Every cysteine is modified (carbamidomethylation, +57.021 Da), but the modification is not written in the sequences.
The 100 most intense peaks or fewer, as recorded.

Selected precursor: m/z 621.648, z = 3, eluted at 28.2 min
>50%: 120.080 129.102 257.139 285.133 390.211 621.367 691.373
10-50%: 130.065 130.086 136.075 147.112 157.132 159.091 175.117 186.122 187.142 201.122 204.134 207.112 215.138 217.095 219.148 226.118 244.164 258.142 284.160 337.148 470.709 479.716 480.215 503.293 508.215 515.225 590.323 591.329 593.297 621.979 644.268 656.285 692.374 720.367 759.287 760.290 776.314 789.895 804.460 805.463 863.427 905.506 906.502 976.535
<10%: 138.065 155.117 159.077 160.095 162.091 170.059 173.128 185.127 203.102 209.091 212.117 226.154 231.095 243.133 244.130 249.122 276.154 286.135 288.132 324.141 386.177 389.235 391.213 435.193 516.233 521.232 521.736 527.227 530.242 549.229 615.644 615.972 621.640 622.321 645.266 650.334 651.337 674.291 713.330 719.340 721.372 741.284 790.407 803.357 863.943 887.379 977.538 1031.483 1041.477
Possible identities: {"HFTEEDKATITSLWGK": "confident"}
Molecular formula: C84H127N21O27
Calculated mass: 1861.9210 Da
Share of listed intensity explained: 68%
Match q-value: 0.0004
Cleavage: one end was not made by the enzyme
Residues the ladder does not order: none
Assignments: 120.080 imm F; 129.102 y1-H2O; 130.086 y1-NH3; 147.112 y1; 159.091 imm W; 160.095 imm W isotope; 173.128 internal SL-CO; 186.122 y2-H2O; 187.142 internal TI-CO; 201.122 internal SL; 203.102 internal TE-CO; 204.134 y2; 215.138 internal TI; 231.095 internal TE; 244.130 internal DK; 249.122 internal FT; 257.139 a2; 258.142 a2 isotope; 285.133 b2; 286.135 b2 isotope; 386.177 b3; 390.211 y3; 391.213 y3 isotope; 435.193 b7-H2O^2+; 470.709 b8-H2O^2+; 479.716 b8^2+; 480.215 b8^2+ isotope; 503.293 y4; 515.225 b4; 516.233 b4 isotope; 521.232 b9-H2O^2+; 521.736 b9-H2O^2+ isotope; 530.242 b9^2+; 590.323 y5; 591.329 y5 isotope; 615.644 prec-H2O^3+; 621.640 prec^3+; 621.979 prec^3+ isotope; 644.268 b5; 691.373 y6; 692.374 y6 isotope; 741.284 b6-H2O; 759.287 b6; 760.290 b6 isotope; 789.895 y14^2+; 804.460 y7; 805.463 y7 isotope; 863.427 y15^2+; 887.379 b7; 905.506 y8; 906.502 y8 isotope; 976.535 y9; 977.538 y9 isotope; 1041.477 b9-H2O

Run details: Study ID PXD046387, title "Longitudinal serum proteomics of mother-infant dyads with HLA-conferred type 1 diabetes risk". Sampled organism(s): Homo sapiens. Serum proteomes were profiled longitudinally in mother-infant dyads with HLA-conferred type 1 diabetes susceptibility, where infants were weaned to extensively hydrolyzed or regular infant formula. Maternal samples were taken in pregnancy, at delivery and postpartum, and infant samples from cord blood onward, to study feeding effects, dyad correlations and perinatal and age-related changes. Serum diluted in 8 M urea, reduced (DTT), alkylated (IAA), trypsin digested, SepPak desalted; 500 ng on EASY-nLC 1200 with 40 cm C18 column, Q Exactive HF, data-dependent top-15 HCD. Experimental condition: material: cord blood serum; clinical group: HLA-conferred type 1 diabetes risk; time: birth. Peptides were produced with trypsin as the protease. Fragmentation by HCD; spectra measured on Q Exactive HF.